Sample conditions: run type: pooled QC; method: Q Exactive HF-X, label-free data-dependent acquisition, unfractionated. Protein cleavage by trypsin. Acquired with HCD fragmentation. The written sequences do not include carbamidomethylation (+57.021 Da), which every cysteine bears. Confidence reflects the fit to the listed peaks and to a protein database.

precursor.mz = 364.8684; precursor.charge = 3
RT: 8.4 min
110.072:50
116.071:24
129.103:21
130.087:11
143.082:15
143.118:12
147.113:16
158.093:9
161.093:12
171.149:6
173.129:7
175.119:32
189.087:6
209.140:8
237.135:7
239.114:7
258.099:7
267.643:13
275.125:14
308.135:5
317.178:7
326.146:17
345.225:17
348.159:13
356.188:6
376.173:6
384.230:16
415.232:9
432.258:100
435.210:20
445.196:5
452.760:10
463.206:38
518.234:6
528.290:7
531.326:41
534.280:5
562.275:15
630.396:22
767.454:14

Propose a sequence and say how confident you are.
STHHVVSGLR, 99%

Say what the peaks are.
110.07 = imm H; 158.09 = y1-NH3; 161.09 = a2; 175.12 = y1; 189.09 = b2; 209.14 = int(HV-CO); 237.14 = int(HV); 239.11 = int(TH); 275.13 = int(HH); 308.14 = b3-H2O; 326.15 = b3; 345.23 = y3; 376.17 = int(THH); 384.23 = y7++; 415.23 = y4-NH3; 432.26 = y4; 435.21 = a4; 445.20 = b4-H2O; 452.76 = y8++; 463.21 = b4; 531.33 = y5; 534.28 = a5; 562.28 = b5; 630.40 = y6; 767.45 = y7

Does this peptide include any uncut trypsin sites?
Zero missed sites.

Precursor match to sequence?
Theoretical m/z 364.8685; mass error -0.2 ppm.

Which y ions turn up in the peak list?
y1, y3, y4, y5, y6, y7 and y8.